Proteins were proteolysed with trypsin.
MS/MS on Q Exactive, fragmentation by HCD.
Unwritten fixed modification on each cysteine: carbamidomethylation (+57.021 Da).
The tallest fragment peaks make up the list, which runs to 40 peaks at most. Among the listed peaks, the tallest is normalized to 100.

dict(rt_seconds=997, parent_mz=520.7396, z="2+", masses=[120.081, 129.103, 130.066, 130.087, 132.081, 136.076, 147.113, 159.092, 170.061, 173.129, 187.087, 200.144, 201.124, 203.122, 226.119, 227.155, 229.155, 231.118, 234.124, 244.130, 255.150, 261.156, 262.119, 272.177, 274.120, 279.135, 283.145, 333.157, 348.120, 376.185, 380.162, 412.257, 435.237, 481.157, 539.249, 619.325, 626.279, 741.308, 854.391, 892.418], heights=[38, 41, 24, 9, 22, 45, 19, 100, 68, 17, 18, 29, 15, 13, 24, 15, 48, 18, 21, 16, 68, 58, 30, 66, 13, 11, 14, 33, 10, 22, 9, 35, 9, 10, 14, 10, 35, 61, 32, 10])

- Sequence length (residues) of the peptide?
  Residues: 8.

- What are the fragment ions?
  {"147.113": "y1", "261.156": "y2", "376.185": "y3", "539.249": "y4", "626.279": "y5", "741.308": "y6", "854.391": "y7", "129.103": "y1-H2O", "130.087": "y1-NH3", "244.130": "y2-NH3", "272.177": "a2", "481.157": "internal DSYD", "136.076": "imm Y", "159.092": "imm W"}

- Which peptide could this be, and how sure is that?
  WLDSYDNK
Est. probability: 99%
Alternatives: none close

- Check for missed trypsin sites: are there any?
  Zero.